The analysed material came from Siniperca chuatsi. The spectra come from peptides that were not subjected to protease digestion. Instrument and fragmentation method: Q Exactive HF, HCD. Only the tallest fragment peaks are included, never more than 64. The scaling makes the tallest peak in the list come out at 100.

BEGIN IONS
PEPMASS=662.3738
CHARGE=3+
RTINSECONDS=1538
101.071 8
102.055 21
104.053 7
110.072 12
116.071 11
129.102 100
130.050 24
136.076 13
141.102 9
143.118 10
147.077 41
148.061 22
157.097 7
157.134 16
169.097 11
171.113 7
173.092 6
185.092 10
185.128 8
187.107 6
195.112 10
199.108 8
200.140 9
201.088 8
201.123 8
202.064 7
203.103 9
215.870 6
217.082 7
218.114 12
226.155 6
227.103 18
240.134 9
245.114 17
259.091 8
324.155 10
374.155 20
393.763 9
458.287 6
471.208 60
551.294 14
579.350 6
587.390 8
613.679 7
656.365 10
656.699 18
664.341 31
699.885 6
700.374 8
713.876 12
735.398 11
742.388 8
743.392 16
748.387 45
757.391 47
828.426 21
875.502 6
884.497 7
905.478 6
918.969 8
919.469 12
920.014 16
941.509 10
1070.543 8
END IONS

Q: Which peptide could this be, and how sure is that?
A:
- AIQRTEELEEAKKKLAQ	almost certain

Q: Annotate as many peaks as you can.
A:
* 147.077 = y1+
* 130.050 = y1-NH3+
* 828.426 = b7+
* 102.055 = imm(E)
* 656.699 = p-NH3+++
* 157.134 = a2+
* 920.014 = b16++
* 218.114 = y2+
* 941.509 = b8+
* 656.365 = p-H2O+++
* 393.763 = y7++
* 1070.543 = b9+
* 587.390 = y5+
* 185.128 = b2+
* 201.088 = y2-NH3+
* 101.071 = imm(Q)
* 884.497 = b15++
* 875.502 = b15-H2O++
* 699.885 = y12-NH3++
* 579.350 = y10++
* 458.287 = y8++

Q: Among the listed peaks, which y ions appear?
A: y1, y2, y5, y7, y8 and y10.

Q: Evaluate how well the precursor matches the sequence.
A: Expected m/z 662.3724; deviation +2.1 ppm.

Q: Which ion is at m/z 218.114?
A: The m/z 218.114 peak is y2+, meaning the last 2 residues (AQ), charge 1+.